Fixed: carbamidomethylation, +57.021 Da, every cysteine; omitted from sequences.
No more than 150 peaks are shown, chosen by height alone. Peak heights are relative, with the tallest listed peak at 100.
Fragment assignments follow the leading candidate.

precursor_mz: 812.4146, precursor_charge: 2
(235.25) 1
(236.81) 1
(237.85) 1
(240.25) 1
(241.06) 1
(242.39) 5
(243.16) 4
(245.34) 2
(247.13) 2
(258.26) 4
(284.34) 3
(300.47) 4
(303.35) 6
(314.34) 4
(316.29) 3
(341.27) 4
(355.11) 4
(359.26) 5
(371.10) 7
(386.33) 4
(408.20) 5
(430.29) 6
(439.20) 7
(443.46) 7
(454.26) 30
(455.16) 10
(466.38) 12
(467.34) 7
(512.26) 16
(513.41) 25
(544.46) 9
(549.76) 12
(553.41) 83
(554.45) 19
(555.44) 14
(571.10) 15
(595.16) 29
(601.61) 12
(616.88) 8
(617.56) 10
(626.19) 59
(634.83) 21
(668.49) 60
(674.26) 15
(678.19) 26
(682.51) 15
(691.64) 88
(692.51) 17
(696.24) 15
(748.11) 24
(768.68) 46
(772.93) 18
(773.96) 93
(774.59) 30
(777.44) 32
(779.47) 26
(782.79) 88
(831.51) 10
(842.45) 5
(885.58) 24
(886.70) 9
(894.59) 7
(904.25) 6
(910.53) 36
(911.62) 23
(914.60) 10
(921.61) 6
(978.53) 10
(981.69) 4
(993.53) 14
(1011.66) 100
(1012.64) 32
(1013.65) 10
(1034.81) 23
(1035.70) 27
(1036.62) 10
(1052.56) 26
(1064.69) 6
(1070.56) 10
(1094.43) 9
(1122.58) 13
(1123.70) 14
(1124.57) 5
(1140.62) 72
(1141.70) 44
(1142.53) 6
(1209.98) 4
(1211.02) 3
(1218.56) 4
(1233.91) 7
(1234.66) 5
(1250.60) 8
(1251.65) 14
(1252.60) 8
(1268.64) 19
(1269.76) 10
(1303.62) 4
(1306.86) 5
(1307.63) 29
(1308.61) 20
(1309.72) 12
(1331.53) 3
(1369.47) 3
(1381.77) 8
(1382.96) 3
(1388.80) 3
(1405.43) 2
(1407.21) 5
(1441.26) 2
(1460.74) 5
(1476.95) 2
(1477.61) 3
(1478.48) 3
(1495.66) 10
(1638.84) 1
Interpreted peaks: {"1011.66": "y8", "691.64": "y11^2", "553.41": "y4", "1140.62": "y9", "668.49": "y5", "1141.70": "y9 13C", "910.53": "y7", "1012.64": "y8 13C", "779.47": "y6-18", "748.11": "y12^2", "911.62": "y7 13C", "634.83": "y10^2", "1268.64": "y10", "554.45": "y4 13C", "571.10": "y9^2", "1123.70": "y9-17", "1251.65": "y10-17", "1122.58": "y9-18", "466.38": "y3 or b4-18", "1269.76": "y10 13C", "1252.60": "y10-17 13C", "1381.77": "y11", "303.35": "y2", "1124.57": "y9-17 13C", "1303.62": "b11-18", "1382.96": "y11 13C", "1476.95": "y12-18"}
Match: EILQETIEDSYKR
Certainty: 99%
Mass error: -0.3 ppm
Matched intensity: 41%
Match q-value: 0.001
Protein match: Uncharacterized protein YdcI (ydcI, O31489)
Location: 267-279
Protein's organism: Bacillus subtilis
Precursor neutral mass: 1622.815 Da
Residues whose order the peaks leave open: I7-E8, S10-Y11, K12-R13

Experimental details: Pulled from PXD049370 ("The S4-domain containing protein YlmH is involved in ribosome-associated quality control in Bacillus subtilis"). Sample origin: Bacillus subtilis subsp. subtilis str. 168. Protease for the digest: trypsin. Acquisition was done on Q Exactive Plus. MS2 resolution: low (0.5 m/z tolerance).